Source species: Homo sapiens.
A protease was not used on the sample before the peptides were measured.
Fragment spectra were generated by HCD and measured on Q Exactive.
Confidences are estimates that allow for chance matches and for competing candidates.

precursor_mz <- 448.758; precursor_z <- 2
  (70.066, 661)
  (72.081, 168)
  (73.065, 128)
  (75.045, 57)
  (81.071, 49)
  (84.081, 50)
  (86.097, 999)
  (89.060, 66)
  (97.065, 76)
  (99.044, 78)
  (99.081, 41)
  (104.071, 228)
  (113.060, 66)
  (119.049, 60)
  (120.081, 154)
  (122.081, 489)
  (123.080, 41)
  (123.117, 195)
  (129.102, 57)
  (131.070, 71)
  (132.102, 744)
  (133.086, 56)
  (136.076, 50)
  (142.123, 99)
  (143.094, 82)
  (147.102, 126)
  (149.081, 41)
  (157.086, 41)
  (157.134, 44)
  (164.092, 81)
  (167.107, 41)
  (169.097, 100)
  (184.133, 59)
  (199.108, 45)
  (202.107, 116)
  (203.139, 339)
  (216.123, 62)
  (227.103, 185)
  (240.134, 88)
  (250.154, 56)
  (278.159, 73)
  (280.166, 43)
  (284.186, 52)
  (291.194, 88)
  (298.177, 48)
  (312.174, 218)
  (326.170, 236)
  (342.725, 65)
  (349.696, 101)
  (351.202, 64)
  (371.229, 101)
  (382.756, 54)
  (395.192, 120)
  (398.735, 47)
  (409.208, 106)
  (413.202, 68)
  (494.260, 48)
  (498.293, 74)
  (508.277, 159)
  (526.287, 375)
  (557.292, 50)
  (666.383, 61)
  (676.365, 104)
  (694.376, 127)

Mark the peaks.
y1 +L (132.102), y2 +A (203.139), y4 +PA (371.229), b2 +PE (227.103), b3 +V (326.170), b4 +S (413.202), b5 +L (526.287), b7 +PA (694.376), b4-H2O (395.192), b5-H2O (508.277), b7-H2O (676.365), a2 (199.108), a3 (298.177), a5 (498.293), a7 (666.383), PA internal (169.097), PAA internal (240.134), immonium P (70.066), immonium V (72.081), immonium L/I (86.097)

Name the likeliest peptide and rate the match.
PEVSLPAAL (near certain, 99%)

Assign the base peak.
m/z 86.097 is due to immonium L/I, that is, the immonium ion of leucine or isoleucine.

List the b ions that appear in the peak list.
b2, b3, b4, b5 and b7.

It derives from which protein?
Immediate early response gene 2 protein (IER2, Q9BTL4), residues 57 to 65.